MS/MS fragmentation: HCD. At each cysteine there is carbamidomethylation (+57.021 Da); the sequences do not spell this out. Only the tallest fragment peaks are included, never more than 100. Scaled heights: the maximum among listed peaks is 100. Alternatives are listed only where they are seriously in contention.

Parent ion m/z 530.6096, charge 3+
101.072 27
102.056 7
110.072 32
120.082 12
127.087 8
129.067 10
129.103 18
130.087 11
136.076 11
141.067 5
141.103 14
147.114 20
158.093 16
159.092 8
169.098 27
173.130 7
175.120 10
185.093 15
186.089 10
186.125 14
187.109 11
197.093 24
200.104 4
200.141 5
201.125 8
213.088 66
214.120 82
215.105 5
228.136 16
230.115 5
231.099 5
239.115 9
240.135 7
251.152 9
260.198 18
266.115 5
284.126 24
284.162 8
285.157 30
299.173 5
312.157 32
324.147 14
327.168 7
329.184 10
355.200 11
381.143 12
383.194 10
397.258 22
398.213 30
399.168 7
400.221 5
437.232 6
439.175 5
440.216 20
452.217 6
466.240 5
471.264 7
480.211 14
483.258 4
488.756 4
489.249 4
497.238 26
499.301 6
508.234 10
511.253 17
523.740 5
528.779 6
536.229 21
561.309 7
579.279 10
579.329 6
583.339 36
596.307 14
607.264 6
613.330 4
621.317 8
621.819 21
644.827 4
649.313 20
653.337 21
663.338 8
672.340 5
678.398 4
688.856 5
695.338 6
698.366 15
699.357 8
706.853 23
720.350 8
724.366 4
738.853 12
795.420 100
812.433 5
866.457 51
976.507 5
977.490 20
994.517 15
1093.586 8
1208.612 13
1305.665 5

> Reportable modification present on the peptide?
The answer is no.

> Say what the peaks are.
147.11 is y1 +K | 260.20 is y2 +L | 397.26 is y3 +H | 583.34 is y4 +W | 698.37 is y5 +D | 795.42 is y6 +P | 398.21 is y6++ | 866.46 is y7 +A | 994.52 is y8 +Q | 1093.59 is y9 +V | 1208.61 is y10 +D | 1305.67 is y11 +P | 653.34 is y11++ | 688.86 is y12++ +A | 214.12 is b2 +VN | 285.16 is b3 +A | 497.24 is b5 +PD | 596.31 is b6 +V | 724.37 is b7 +Q | 129.10 is y1-H2O | 130.09 is y1-NH3 | 976.51 is y8-H2O | 977.49 is y8-NH3 | 488.76 is y8-H2O++ | 489.25 is y8-NH3++ | 644.83 is y11-NH3++ | 197.09 is b2-NH3 | 480.21 is b5-NH3 | 579.28 is b6-NH3 | 186.13 is a2 | 141.10 is AP-CO internal | 158.09 is NA-CO internal | 169.10 is AP internal | 185.09 is PD-CO internal | 186.09 is NA internal | 187.11 is DV-CO internal | 200.10 is QA internal | 200.14 is VQ-CO internal | 213.09 is PD internal | 215.11 is DV internal | 228.14 is VQ internal | 251.15 is HL internal | 284.13 is APD internal | 299.17 is VQA internal | 312.16 is PDV internal | 324.15 is WH internal | 383.19 is APDV internal | 399.17 is PDW internal | 437.23 is WHL internal | 439.18 is DWH internal | 440.22 is PDVQ internal | 511.25 is PDVQA internal | 536.23 is PDWH internal | 649.31 is PDWHL internal | 101.07 is Imm-Q | 110.07 is Imm-H | 159.09 is Imm-W

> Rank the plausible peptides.
VNAPDVQAPDWHLK, probability 99%

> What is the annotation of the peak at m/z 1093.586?
Identity of m/z 1093.586: y9 - the last 9 residues (VQAPDWHLK), charge 1+.

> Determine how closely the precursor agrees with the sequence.
Taking 530.6072 as the calculated m/z, the error equals +4.5 ppm.

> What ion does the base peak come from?
What appears at m/z 795.420 is y6, namely the last 6 residues (PDWHLK), charge 1+.